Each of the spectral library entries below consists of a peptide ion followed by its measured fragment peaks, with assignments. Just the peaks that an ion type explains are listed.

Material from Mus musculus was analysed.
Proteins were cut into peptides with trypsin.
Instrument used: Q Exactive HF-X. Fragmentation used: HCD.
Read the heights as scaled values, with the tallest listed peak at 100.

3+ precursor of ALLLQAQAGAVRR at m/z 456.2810
1. peak 157.134 83 a2
2. peak 185.129 58 b2
3. peak 227.176 19 int(LL)
4. peak 298.213 16 b3
5. peak 355.234 5 int(LLQ)
6. peak 379.227 5 y7 2+
7. peak 414.743 30 y8 2+
8. peak 470.260 24 y9-NH3 2+
9. peak 478.773 67 y9 2+
10. peak 535.315 97 y10 2+
11. peak 591.857 100 y11 2+
12. peak 612.356 5 y6-NH3
13. peak 629.383 5 y6
14. peak 740.412 3 y7-NH3
15. peak 828.473 4 y8
Chance of being right: 99%

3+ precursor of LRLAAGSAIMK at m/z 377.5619
1. peak 84.081 22 immonium K-NH3
2. peak 86.097 100 immonium L/I
3. peak 104.053 35 immonium M
4. peak 129.102 39 y1-H2O
5. peak 147.113 46 y1
6. peak 253.166 9 b2-NH3
7. peak 270.192 10 b2
8. peak 278.153 23 y2
9. peak 362.208 7 b8-NH3 2+
10. peak 383.276 10 b3
11. peak 391.238 8 y3
12. peak 426.319 7 a4
13. peak 454.313 21 b4
14. peak 462.274 9 y4
15. peak 525.350 6 b5
16. peak 582.371 8 b6
17. peak 606.323 12 y6
18. peak 651.389 5 b7-H2O
19. peak 740.440 1 b8
Chance of being right: 99%